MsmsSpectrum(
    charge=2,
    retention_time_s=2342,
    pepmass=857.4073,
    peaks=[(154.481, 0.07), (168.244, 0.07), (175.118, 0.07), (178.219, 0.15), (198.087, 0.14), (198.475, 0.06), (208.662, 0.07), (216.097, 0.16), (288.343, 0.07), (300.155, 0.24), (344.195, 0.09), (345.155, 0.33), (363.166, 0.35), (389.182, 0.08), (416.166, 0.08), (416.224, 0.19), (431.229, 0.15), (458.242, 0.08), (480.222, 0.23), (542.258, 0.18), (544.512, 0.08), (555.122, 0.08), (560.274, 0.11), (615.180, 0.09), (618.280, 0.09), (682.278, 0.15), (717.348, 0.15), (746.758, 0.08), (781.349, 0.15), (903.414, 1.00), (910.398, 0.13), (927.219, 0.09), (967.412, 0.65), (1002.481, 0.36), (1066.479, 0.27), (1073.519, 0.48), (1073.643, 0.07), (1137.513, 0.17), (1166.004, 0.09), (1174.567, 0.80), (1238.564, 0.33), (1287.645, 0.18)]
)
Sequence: QSFITAVGEVSDAM(ox)SR 0.99
Modified residues: oxidation on M14; Molecular formula: C71H116N20O27S; Theoretical neutral mass: 1712.8039 Da; Protein's organism: Flavobacterium johnsoniae; Neutral mass: 1712.800 Da; Stretches of unproven order: Q1-S2, S11-D12, A13-S15
Fragment assignments:
m/z 175.118: y1
m/z 480.222: y4
m/z 682.278: y6
m/z 781.349: y7
m/z 910.398: y8
m/z 967.412: y9
m/z 1066.479: y10
m/z 1137.513: y11
m/z 1238.564: y12
m/z 216.097: b2
m/z 363.166: b3
m/z 416.224: y4-CH4SO
m/z 618.280: y6-CH4SO
m/z 717.348: y7-CH4SO
m/z 903.414: y9-CH4SO
m/z 1002.481: y10-CH4SO
m/z 1073.519: y11-CH4SO
m/z 1174.567: y12-CH4SO
m/z 1287.645: y13-CH4SO
m/z 198.087: b2-H2O
m/z 345.155: b3-H2O
m/z 458.242: b4-H2O
m/z 560.274: b5-NH3

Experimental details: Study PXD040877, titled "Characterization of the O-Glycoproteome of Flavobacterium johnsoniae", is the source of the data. The sample was obtained from Flavobacterium johnsoniae UW101. Sample conditions: strain: UW101; extract: SDS-PAGE gel bands, trypsin digest. Protease for the digest: trypsin. Spectra were acquired on Orbitrap Fusion Lumos.